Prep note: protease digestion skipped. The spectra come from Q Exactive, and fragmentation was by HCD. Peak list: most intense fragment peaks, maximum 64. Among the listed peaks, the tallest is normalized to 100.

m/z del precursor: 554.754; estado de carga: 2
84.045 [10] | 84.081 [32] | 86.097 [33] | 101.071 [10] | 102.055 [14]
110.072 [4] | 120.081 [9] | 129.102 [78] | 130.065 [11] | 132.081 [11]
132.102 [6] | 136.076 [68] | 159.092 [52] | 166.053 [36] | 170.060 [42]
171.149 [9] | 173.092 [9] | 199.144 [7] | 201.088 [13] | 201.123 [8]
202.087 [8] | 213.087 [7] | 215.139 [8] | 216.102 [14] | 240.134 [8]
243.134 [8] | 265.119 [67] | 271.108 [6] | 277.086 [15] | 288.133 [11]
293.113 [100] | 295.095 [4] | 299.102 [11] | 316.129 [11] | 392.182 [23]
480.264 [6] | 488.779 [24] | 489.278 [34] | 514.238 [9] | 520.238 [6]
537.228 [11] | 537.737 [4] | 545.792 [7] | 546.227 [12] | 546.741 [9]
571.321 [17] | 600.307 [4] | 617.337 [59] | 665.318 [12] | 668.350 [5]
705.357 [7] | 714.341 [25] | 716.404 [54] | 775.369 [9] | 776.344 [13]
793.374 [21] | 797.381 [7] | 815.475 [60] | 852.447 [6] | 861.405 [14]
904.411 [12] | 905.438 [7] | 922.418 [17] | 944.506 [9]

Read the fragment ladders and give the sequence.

With a charge of 2+, the precursor at m/z 554.754 amounts to 1107.493 Da as a neutral molecule.

y ions: C-terminus first, starting mass water plus a proton (19.018):
y1 166.053: +147.035 = M(+15.99)
y2 295.095: +129.042 = E
y4 537.228: +242.133 = a gap consistent with E + L/I, or K + N
y5 665.318: +128.090 = K
y6 793.374: +128.056 = Q
y7 922.418: +129.044 = E
Spacing between the final y ion and MH+: 186.08 = W

These singly charged ions give only part of the sequence: WEQK[242.133 Da]EM[+15.9949].

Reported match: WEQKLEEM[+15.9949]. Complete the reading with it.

242.133 Da is LE, whose residues add up to 242.127.
The peptide's calculated mass is 1107.491 Da.

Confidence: confident
Ions assigned:
m/z 84.05: imm. E-H2O
m/z 84.08: imm. K-NH3
m/z 86.10: imm. L/I
m/z 101.07: imm. Q
m/z 102.06: imm. E
m/z 159.09: imm. W
m/z 166.05: y1
m/z 277.09: y2-H2O
m/z 288.13: a2
m/z 295.10: y2
m/z 316.13: b2
m/z 537.23: y4
m/z 665.32: y5
m/z 775.37: y6-H2O
m/z 776.34: y6-NH3
m/z 793.37: y6
m/z 797.38: b6-NH3
m/z 904.41: y7-H2O
m/z 922.42: y7